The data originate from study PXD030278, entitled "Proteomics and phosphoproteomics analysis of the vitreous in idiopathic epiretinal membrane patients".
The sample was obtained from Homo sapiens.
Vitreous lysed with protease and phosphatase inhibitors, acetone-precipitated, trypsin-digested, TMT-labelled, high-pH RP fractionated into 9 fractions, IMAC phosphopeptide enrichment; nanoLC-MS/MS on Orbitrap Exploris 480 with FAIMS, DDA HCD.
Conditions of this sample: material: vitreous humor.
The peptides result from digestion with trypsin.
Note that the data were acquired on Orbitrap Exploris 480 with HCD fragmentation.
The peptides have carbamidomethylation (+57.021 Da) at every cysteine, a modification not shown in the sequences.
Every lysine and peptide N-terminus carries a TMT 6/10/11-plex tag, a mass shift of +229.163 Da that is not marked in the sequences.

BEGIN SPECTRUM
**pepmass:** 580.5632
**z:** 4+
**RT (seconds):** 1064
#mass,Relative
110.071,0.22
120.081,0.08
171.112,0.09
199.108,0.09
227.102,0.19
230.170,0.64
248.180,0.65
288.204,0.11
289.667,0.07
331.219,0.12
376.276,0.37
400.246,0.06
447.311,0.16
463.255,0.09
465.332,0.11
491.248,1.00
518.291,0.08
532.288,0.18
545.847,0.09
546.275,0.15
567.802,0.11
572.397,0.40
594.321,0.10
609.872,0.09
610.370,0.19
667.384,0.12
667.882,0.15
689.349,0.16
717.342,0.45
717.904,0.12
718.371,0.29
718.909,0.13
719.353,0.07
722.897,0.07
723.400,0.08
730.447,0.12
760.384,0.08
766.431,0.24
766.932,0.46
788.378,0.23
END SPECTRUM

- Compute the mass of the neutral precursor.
  It is 2318.224 Da, since (m/z − 1.00728) × 4 gives that value.

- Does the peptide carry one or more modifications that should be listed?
  No.

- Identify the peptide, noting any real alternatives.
  #1 TCPEAPTDECKPVK - near certain

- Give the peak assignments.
  376.276 y1, 572.397 y3, 465.332 y4²⁺, 609.872 y6²⁺, 667.384 y7²⁺, 717.904 y8²⁺, 766.431 y9²⁺, 331.219 b1, 491.248 b2, 717.342 b4, 788.378 b5, 463.255 a2, 689.349 a4, 760.384 a5, 171.112 internal-PT-CO, 199.108 internal-PT, 227.102 internal-PE, 230.170 tag ion, 667.882 y7²⁺ 13C

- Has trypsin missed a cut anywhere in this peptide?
  Missed sites: 0.

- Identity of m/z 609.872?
  The m/z 609.872 peak is y6²⁺, meaning the last 6 residues (ECKPVK), charge 2+.

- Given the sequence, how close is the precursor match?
  Taking 580.5627 as the calculated m/z, the error equals +0.8 ppm.